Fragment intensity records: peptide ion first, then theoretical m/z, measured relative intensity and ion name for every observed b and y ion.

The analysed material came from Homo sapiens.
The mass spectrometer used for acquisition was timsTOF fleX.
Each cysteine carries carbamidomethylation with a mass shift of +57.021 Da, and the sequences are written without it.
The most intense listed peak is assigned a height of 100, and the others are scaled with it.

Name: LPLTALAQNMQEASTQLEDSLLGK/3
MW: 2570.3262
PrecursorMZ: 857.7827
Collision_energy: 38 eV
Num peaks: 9
874.488 43 y8+
922.536 32 b9+
981.975 31 y18++
1002.547 100 y9+
1038.518 12 y19++
1053.576 72 b10+
1074.036 74 y20++
1103.594 25 y10+
1190.626 9 y11+

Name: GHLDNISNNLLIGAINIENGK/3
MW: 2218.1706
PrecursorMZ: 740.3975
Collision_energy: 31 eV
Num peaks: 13
571.332 6 y11++
650.326 6 b6+
851.401 4 b8+
858.468 7 y8+
886.986 9 b17++
915.489 100 y9+
951.508 15 b18++
965.444 51 b9+
1008.529 19 b19++
1028.573 65 y10+
1078.528 18 b10+
1081.582 20 y20++
1141.658 27 y11+

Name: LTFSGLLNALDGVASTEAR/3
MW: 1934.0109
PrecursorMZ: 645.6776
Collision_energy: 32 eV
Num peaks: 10
733.384 70 y7+
787.413 69 y16++
846.472 10 b8+
905.432 13 y9+
917.509 86 b9+
1018.516 100 y10+
1030.593 31 b10+
1089.553 11 y11+
1202.642 29 b12+
1203.596 45 y12+

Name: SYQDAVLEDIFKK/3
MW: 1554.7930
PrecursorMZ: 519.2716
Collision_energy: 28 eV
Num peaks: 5
565.225 78 b5+
892.514 83 y7+
991.582 100 y8+
1062.619 73 y9+
1177.646 47 y10+

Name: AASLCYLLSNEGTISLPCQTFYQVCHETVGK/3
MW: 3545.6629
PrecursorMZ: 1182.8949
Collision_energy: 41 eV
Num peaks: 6
892.460 30 b8+
927.419 88 y15++
983.961 82 y16++
1027.477 94 y17++
1093.535 81 b10+
1163.054 100 y20++

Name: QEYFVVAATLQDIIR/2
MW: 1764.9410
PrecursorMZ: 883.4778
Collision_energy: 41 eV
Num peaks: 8
837.414 36 b7+
858.504 35 y7+
908.451 24 b8+
929.541 61 y8+
1000.579 100 y9+
1009.499 15 b9+
1099.647 22 y10+
1198.715 25 y11+

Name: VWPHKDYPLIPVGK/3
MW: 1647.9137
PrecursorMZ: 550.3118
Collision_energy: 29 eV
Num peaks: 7
286.155 20 b2+
723.401 17 b12++
886.540 23 y8+
926.452 17 b7+
1001.567 39 y9+
1023.505 44 b8+
1129.662 100 y10+

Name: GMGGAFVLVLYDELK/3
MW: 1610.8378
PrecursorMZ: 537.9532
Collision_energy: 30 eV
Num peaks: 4
780.414 71 y6+
879.482 68 y7+
992.566 100 y8+
1091.635 87 y9+

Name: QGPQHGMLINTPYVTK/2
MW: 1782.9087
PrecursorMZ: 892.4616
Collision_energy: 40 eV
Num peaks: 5
849.404 24 b8+
935.520 83 y8+
962.488 100 b9+
1048.604 100 y9+
1177.578 51 b11+

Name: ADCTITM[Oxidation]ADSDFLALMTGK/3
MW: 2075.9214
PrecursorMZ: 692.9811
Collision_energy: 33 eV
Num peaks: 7
758.855 100 y14++
809.317 32 b7+
880.354 29 b8+
880.496 83 y8+
995.523 60 y9+
1082.555 28 y10+
1415.655 60 y13+

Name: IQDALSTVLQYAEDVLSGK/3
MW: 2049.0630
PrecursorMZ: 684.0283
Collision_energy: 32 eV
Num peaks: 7
747.388 17 y7+
818.425 7 y8+
828.446 40 b8+
941.530 8 b9+
981.489 100 y9+
1069.589 8 b10+
1109.547 7 y10+

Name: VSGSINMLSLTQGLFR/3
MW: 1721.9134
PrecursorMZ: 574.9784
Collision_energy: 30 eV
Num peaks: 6
721.399 20 y6+
834.483 100 y7+
889.445 29 b9+
921.515 95 y8+
1002.529 44 b10+
1034.599 39 y9+

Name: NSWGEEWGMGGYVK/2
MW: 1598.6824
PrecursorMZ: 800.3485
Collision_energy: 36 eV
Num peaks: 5
889.348 27 b7+
897.429 30 y8+
946.369 35 b8+
1026.471 19 y9+
1212.535 100 y11+